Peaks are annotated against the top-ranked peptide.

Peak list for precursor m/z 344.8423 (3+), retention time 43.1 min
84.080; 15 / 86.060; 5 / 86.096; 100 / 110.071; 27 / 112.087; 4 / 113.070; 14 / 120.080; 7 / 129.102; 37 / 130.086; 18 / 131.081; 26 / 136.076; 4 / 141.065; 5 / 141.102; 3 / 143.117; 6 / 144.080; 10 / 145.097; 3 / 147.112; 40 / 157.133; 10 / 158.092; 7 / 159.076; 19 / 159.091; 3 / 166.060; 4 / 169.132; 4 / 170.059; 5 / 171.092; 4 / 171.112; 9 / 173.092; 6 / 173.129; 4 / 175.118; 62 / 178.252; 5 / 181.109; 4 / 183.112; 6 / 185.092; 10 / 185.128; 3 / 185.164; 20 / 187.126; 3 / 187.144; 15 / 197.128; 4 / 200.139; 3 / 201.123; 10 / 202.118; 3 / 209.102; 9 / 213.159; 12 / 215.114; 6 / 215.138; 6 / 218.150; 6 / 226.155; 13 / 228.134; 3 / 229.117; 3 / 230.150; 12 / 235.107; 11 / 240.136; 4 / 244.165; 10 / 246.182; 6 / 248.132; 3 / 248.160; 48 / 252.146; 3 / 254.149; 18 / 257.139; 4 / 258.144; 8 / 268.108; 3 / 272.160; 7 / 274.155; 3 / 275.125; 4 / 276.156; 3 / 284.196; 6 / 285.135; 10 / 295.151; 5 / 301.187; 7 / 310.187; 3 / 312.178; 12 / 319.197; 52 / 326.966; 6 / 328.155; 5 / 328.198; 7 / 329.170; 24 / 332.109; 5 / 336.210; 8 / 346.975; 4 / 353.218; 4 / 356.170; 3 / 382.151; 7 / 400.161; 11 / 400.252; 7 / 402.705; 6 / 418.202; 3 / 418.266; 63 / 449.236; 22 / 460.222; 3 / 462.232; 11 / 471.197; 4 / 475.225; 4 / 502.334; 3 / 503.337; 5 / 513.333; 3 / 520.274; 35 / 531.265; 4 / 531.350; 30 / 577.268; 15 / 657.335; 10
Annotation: 175.12 -> y1, 312.18 -> y2, 449.24 -> y3, 520.27 -> y4, 657.34 -> y5, 329.17 -> y5++, 402.71 -> y6++, 460.22 -> y7++, 229.12 -> b2, 158.09 -> y1-NH3, 295.15 -> y2-NH3, 201.12 -> a2, 356.17 -> internal FHA, 400.16 -> internal DFH, 471.20 -> internal DFHA, 86.10 -> imm L/I, 110.07 -> imm H, 112.09 -> imm R-NH3, 120.08 -> imm F
Match: LDFHAHHR
Chance of being right: 0.99
PTMs: none
Formula: C46H65N17O11
Monoisotopic mass: 1031.5049 Da
Explained intensity: 31%
Bonds covered: 7 of 7

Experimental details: The sample: organism: Saccharomyces cerevisiae. The sample was digested using trypsin. Ions fragmented via HCD.